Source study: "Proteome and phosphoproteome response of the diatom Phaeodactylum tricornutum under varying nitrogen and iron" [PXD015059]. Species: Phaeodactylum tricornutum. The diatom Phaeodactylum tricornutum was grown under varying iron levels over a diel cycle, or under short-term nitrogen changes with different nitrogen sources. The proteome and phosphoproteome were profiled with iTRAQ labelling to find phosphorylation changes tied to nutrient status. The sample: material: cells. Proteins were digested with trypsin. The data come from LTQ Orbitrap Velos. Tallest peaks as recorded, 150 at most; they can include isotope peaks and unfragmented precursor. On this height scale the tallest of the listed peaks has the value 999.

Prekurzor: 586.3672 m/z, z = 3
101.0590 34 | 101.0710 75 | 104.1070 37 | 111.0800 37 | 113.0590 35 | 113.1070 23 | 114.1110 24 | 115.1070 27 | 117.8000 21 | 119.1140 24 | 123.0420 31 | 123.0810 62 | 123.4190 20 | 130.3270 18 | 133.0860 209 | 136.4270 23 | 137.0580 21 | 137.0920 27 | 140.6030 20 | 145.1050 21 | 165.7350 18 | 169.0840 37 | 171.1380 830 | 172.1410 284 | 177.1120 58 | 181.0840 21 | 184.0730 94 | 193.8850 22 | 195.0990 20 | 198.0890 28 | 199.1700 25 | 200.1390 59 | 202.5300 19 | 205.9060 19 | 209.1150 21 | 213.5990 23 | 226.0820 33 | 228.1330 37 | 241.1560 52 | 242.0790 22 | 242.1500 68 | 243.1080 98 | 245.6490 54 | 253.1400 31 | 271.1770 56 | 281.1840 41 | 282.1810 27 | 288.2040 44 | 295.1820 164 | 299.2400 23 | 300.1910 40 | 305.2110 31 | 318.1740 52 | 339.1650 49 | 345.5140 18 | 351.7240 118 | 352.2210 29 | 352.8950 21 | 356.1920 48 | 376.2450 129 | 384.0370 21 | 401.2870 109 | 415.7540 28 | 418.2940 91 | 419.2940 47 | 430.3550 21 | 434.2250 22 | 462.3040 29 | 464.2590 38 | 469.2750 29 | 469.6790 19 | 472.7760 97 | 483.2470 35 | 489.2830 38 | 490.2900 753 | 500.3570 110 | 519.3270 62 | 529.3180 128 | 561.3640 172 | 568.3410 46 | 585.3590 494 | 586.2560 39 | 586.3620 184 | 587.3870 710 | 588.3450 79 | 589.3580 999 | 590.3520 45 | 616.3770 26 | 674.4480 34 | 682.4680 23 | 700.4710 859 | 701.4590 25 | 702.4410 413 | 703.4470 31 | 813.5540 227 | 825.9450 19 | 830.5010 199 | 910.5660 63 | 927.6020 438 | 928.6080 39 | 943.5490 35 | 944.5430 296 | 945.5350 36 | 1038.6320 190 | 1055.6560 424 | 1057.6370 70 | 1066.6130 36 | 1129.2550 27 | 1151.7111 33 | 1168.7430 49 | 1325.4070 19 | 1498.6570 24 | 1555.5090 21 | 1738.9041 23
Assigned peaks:
- 288.2040: y2
- 401.2870: y3
- 500.3570: y4
- 700.4710: y6
- 813.5540: y7
- 927.6020: y8
- 1055.6560: y9
- 1168.7430: y10
- 376.2450: b1
- 490.2900: b2
- 589.3580: b3
- 702.4410: b4
- 830.5010: b5
- 944.5430: b6
- 1057.6370: b7
- 271.1770: y2-NH3
- 682.4680: y6-H2O
- 910.5660: y8-NH3
- 1038.6320: y9-NH3
- 519.3270: y9-H2O 2+
- 1151.7111: y10-NH3
- 462.3040: a2
- 561.3640: a3
- 674.4480: a4
- 200.1390: internal NL-CO
- 228.1330: internal NL
- 242.1500: internal LQ
- 243.1080: internal QN
- 282.1810: internal LSV-H2O
- 300.1910: internal LSV
- 356.1920: internal LQN
- 469.2750: internal LQNL
- 101.0710: Q immonium
- 305.2110: cleaved tag
- 113.1070: reporter ion
- 114.1110: reporter ion
- 115.1070: reporter ion
- 119.1140: reporter ion
- 703.4470: b4 isotope
- 928.6080: y8 isotope
Top hit: [iTRAQ8plex]-ANVLQNLLSVILR
Confidence in the match: very strong, 99%
Formula: C72[13C]7H141N22[15N]O21
Bond coverage: 10 of 12
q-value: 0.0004
Source protein: Uncharacterized protein (PTTT1_LOCUS7440, A0A8J9X1S2)
Position in protein: 179-191
Measured neutral mass: 1756.080 Da
Order not fixed by the main ion series: L8-S9, L12-R13